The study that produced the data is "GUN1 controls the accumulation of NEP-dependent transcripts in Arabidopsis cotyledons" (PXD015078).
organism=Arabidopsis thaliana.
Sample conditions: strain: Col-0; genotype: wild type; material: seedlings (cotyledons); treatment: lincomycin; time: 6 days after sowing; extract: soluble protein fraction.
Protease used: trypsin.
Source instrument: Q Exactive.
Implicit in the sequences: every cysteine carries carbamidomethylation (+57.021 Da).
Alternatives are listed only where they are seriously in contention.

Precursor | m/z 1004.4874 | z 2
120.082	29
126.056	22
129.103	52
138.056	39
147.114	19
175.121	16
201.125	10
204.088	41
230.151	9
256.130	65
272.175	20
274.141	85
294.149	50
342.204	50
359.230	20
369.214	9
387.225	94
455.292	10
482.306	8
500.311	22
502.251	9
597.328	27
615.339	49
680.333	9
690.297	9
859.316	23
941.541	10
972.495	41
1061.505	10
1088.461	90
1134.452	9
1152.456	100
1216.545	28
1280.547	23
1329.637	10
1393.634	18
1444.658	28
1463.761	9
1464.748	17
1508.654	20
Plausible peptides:
- SSVLIDIKPWDDETDM[+15.9949]K: 0.99
Mods: oxidation on M16 | Formula: C87H138N20O32S | Theoretical neutral mass: 2006.9507 Da | Mass error: +4.8 ppm | Order not fixed by the main ion series: S1-V3, P9-D15
Labelled peaks:
* 129.103 = y1-H2O
* 147.114 = y1
* 230.151 = y2-CH4SO
* 256.130 = b3-H2O
* 274.141 = b3
* 294.149 = y2
* 342.204 = LID internal
* 359.230 = a4
* 369.214 = b4-H2O
* 387.225 = b4
* 500.311 = b5
* 597.328 = b6-H2O
* 615.339 = b6
* 690.297 = y6-CH4SO
* 1088.461 = y9-CH4SO
* 1134.452 = y9-H2O
* 1152.456 = y9
* 1216.545 = y10-CH4SO
* 1280.547 = y10
* 1329.637 = y11-CH4SO
* 1393.634 = y11
* 1444.658 = y12-CH4SO
* 1508.654 = y12